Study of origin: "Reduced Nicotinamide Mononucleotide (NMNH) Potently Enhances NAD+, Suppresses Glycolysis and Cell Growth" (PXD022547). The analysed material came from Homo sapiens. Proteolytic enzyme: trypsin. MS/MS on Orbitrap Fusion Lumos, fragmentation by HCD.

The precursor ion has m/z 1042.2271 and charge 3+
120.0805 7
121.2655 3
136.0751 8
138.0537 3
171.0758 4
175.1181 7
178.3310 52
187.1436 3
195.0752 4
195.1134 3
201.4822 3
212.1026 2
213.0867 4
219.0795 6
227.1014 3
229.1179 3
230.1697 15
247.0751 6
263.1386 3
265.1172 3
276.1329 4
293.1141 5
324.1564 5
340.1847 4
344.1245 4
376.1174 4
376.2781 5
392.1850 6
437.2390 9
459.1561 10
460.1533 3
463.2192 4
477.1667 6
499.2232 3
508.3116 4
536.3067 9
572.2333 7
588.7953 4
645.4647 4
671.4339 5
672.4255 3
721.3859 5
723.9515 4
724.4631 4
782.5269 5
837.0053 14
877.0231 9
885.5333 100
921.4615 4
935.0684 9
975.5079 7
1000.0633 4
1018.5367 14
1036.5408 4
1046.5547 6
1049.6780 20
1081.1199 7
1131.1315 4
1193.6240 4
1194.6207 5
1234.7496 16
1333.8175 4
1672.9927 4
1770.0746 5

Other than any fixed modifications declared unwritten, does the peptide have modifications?
Yes. Mods: a TMT 6/10/11-plex tag on K25.

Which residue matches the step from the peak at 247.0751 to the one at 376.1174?
Measured gap 129.0423 versus residue mass 129.0426: a match to glutamate (E).

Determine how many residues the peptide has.
It has 26 residues.

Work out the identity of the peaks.
120.0805 → immonium F
136.0751 → immonium Y
175.1181 → y1
195.1134 → int(PP)
219.0795 → a2
227.1014 → int(PE)
229.1179 → int(EV)
230.1697 → tag ion
247.0751 → b2
263.1386 → int(VY)
265.1172 → int(YE-CO)
276.1329 → int(GFA)
293.1141 → int(YE)
324.1564 → int(PPE)
340.1847 → int(PEL)
376.1174 → b3
392.1850 → int(VYE)
437.2390 → int(PPEL)
459.1561 → b4-H2O
463.2192 → int(AVYE)
477.1667 → b4
536.3067 → int(PPELV)
572.2333 → b5-H2O
645.4647 → y3
723.9515 → y11++
782.5269 → y4
837.0053 → y13++
877.0231 → y14-NH3++
885.5333 → y14++
935.0684 → y15++
1036.5408 → parent-NH3+++
1049.6780 → y7
1081.1199 → y17++
1234.7496 → y9
1333.8175 → y10
1672.9927 → y13
1770.0746 → y14

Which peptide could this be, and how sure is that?
DMETIGFAVYEVPPELVGQPAVHLK(+229.16)R [confident]